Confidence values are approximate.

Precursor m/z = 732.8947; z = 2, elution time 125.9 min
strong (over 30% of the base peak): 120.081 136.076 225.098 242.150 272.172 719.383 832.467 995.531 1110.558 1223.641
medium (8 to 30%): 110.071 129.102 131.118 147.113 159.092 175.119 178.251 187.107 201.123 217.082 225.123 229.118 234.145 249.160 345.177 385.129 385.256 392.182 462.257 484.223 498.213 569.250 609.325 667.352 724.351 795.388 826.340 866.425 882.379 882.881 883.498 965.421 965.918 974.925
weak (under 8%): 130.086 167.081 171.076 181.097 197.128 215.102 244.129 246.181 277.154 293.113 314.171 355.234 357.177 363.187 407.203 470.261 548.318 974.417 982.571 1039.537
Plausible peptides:
* LQLN(+0.98)YLGNYIPR (firm, 99%)
PTMs: deamidation on N4
Chemical formula: C68H105N17O19
Theoretical neutral mass: 1463.7773 Da
Cleavages seen: 9 of 11
Protein match: Procollagen-lysine,2-oxoglutarate 5-dioxygenase 1 (PLOD1, Q02809)
Taxon: Homo sapiens
Ion assignments: y(1) (175.119), y(2) (272.172), y(3) (385.256), y(4) (548.318), y(6) (719.383), y(7) (832.467), y(8) (995.531), y(9) (1110.558), y(10) (1223.641), b(2) (242.150), b(3) (355.234), b(4) (470.261), b(2)-17 (225.123), internal-LN(+0.98)-28 (201.123), internal-LN(+0.98) (229.118), internal-YL-28 (249.160), internal-YL (277.154), internal-QLN(+0.98) (357.177), internal-LN(+0.98)Y (392.182), Y immonium (136.076)

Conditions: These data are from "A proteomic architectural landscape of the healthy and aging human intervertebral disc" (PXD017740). The material is from Homo sapiens. Sample conditions: material: intervertebral disc; extract: 4M guanidine hydrochloride extract, tryptic peptides; fraction: high pH reversed-phase fraction 2. Digested with trypsin. MS/MS on Orbitrap Fusion Lumos, fragmentation by HCD.